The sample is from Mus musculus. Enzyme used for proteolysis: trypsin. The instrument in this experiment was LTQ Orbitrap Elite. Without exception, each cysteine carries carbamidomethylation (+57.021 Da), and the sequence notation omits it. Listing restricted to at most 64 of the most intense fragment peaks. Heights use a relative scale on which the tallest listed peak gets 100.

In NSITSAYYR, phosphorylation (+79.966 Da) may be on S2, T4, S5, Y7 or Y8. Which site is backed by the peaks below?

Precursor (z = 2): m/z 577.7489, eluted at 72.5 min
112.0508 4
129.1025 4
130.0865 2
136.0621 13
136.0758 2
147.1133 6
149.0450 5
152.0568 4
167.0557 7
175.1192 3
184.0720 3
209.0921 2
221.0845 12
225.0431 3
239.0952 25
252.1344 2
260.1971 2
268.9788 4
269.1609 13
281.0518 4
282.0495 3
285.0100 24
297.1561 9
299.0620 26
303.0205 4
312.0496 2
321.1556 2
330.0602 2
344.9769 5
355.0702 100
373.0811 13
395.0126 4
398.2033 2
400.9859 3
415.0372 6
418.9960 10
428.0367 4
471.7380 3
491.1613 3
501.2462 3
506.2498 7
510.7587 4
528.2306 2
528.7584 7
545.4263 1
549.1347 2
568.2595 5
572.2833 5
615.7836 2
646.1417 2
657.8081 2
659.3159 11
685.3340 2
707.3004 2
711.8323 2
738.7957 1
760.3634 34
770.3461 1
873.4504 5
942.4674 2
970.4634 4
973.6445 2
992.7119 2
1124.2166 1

Localization to S2 is in line with b2 at 282.0495, y6 at 760.3634 and y7 at 873.4504; localization to T4 is not. What is seen for y5 at 659.3159, y6 at 760.3634 and y7 at 873.4504 fits S2 and does not fit S5. y5 at 659.3159, y6 at 760.3634 and y7 at 873.4504 can be explained by S2 but not by Y7. The modification is on S2: NS(+79.97)ITSAYYR.

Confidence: 99%
Fragment annotation: y1 +R = 175.1192 | y3 +YY = 501.2462 | y4 +A = 572.2833 | y5 +S = 659.3159 | y6 +T = 760.3634 | y7 +I = 873.4504 | b2 +NS(+79.97) = 282.0495 | y2-NH3 = 321.1556 | y8-H3PO4 = 942.4674 | y8-H3PO4++ = 471.7380 | b2-H3PO4 = 184.0720 | b3-H3PO4 = 297.1561 | b4-H3PO4 = 398.2033 | parent-H3PO4++ = 528.7584 | imm Y = 136.0758